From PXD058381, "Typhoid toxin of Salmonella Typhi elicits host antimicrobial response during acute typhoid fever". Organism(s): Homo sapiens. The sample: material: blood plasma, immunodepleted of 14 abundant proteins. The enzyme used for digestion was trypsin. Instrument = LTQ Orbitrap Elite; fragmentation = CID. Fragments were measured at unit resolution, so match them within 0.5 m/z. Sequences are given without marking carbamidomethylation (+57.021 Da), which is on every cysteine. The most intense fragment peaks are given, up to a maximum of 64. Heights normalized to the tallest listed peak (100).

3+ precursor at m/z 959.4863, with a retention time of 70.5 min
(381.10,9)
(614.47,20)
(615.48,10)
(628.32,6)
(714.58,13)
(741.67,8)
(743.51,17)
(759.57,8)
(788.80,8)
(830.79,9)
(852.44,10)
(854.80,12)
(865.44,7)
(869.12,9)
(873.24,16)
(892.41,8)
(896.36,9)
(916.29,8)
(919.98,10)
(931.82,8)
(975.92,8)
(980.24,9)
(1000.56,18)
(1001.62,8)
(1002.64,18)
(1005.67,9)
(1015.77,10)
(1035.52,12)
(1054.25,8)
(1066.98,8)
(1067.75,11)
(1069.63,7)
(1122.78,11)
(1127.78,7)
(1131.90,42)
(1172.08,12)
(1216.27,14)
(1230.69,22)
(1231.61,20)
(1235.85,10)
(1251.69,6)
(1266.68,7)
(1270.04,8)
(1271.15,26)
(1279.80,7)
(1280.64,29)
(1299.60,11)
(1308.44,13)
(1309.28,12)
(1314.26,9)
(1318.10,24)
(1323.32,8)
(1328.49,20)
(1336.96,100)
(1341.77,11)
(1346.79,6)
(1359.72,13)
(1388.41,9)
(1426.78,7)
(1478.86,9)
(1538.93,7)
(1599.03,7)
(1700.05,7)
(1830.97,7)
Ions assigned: y6 at 614.47 | y7 +E at 743.51 | y9 +EQ at 1000.56 | y11 +TE at 1230.69 | y12 +E at 1359.72 | y15^2 +MGL at 830.79 | y25^2 at 1318.10 | b13 at 1346.79 | b20^2 at 1066.98 | b21^2 +E at 1131.90 | b25^2 at 1336.96 | y12-18 at 1341.77 | b8-17 at 852.44 | b21-18^2 at 1122.78 | b24-18^2 at 1271.15 | y6+i at 615.48 | y9+i at 1001.62 | y11+i at 1231.61
Potential peptides:
* LKPNTPFAATSSMGLETEEQEPSIIGK via the M+1 peak [85%]
* something else [15%]
PTMs: none; Molecular formula: C125H203N31O44S; Share of listed intensity explained: 45%; Protein: Protein-glutamine gamma-glutamyltransferase E (TGM3, Q08188); Residues: 460-486; Precursor neutral mass: 2875.437 Da (M+1 peak); Residues whose order the peaks leave open: L1-K2, P3-S12, G14-L15, T17-E18, E19-Q20, P22-I25, G26-K27